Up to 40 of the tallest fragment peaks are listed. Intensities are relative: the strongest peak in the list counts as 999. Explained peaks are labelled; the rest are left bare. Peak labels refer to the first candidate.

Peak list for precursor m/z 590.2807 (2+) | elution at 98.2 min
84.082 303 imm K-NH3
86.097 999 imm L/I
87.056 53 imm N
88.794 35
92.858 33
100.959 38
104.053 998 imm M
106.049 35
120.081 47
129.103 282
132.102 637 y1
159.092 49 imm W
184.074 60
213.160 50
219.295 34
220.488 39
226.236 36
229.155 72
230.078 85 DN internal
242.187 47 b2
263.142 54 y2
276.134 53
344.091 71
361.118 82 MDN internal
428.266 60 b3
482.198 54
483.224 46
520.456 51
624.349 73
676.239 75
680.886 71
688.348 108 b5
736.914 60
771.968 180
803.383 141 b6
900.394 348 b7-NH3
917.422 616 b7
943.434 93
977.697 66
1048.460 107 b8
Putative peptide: KLWEMDNML
Reliability: very strong, 99%
PTMs: none
Theoretical neutral mass: 1178.5464 Da
Share of listed intensity explained: 74%
Cleavages seen: 6 of 8
Order not fixed by the main ion series: K1-L2, E4-M5

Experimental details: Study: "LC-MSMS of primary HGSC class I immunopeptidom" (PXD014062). The sample was sourced from Homo sapiens. The sample: material: ovarian tumor tissue; clinical group: high-grade serous ovarian carcinoma; extract: MHC class I immunoprecipitated peptides (W6/32). Data were acquired on peptides that had not been treated with a protease. Spectra were acquired on Q Exactive HF.